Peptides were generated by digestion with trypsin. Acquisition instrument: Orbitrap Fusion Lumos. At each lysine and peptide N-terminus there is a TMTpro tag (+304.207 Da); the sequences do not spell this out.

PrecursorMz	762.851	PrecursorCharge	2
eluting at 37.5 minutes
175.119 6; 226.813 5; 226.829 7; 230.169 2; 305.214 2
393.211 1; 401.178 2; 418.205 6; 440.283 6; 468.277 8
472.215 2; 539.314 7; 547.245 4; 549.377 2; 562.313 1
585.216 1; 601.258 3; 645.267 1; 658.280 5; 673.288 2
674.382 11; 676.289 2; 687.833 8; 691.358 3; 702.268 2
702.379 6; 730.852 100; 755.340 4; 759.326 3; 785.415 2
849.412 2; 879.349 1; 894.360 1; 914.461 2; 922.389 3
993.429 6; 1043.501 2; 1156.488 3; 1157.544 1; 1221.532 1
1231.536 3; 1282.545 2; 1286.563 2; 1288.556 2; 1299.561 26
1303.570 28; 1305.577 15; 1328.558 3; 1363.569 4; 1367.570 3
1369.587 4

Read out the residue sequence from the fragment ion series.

Precursor m/z 762.851 at 2+ works out to 1523.687 Da neutral mass.

y series (read from the C-terminus; start 19.018, water plus a proton):
y1 175.119: +156.101 = R
y3 418.205: +243.086 = a gap, perhaps D + Q, or E + N, or G + W
y4 547.245: +129.040 = E
y5 676.289: +129.044 = E
Delta (MH+ - last y): 848.41 = a stretch that the mass alone does not identify

b series | from N-terminus | start H+ (1.007):
b1 468.277: +467.270 = Y with the terminal +304.21
b2 539.314: +71.037 = A
b3 702.379: +163.065 = Y
b4 849.412: +147.033 = M(+15.99)
b 1221.532: +372.120 = a stretch that the mass alone does not identify
MH+ minus water minus the last b ion: 285.15 = a gap, perhaps E + R, or V + W

Across the two ladders, b 1221.532 to the complement of y 418.205: 114.03 = N
Across the two ladders, b 1221.532 to the complement of y 175.119: 129.05 = E

Calculated mass 1523.689 Da; matched peptide YAYM(+15.99)EENER.

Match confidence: 99%
Fragment matches: y1+ (175.12) | tag ion (305.21) | y3-NH3+ (401.18) | y3+ (418.21) | a1+ (440.28) | b1+ (468.28) | b2+ (539.31) | y4+ (547.25) | y5-H2O+ (658.28) | a3+ (674.38) | y5+ (676.29) | b3+ (702.38) | precursor-CH4SO++ (730.85) | y6-CH4SO+ (759.33) | b4-CH4SO+ (785.42) | b4+ (849.41) | b5-CH4SO+ (914.46) | y7-CH4SO+ (922.39) | y8-CH4SO+ (993.43) | b6-CH4SO+ (1043.50) | b7-CH4SO+ (1157.54) | b7+ (1221.53)